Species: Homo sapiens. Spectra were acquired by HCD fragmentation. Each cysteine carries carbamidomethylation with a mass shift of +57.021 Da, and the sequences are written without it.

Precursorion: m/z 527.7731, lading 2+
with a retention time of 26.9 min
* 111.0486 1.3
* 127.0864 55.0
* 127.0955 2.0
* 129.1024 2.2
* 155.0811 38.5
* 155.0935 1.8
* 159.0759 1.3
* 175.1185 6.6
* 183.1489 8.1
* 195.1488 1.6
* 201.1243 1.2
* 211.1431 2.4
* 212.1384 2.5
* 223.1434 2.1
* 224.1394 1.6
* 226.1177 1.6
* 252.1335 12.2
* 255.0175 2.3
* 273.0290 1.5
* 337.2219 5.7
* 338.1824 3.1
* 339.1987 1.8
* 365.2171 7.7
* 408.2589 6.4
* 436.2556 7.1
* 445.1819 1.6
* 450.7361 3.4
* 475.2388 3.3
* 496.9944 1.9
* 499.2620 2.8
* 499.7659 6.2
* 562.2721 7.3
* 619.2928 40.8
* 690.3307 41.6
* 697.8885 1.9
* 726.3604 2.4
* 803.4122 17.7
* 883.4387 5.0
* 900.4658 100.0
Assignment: GPPLAGSHYR
Estimated probability: 99%
Elemental formula: C47H71N15O13
Matched intensity: 92%
Organism: Homo sapiens
Precursor neutral mass: 1053.532 Da
Order not fixed by the main ion series: none
Annotated peaks: a2 at 127.0864 | b2 at 155.0811 | y1 at 175.1185 | int. PL-CO at 183.1489 | int. PL at 211.1431 | a3 at 224.1394 | b3 at 252.1335 | a4 at 337.2219 | y2 at 338.1824 | int. PLAG at 339.1987 | b4 at 365.2171 | a5 at 408.2589 | b5 at 436.2556 | int. GSHY at 445.1819 | y8(2+) at 450.7361 | y3 at 475.2388 | y9(2+) at 499.2620 | y4 at 562.2721 | y5 at 619.2928 | y6 at 690.3307 | y7 at 803.4122 | y8-NH3 at 883.4387 | y8 at 900.4658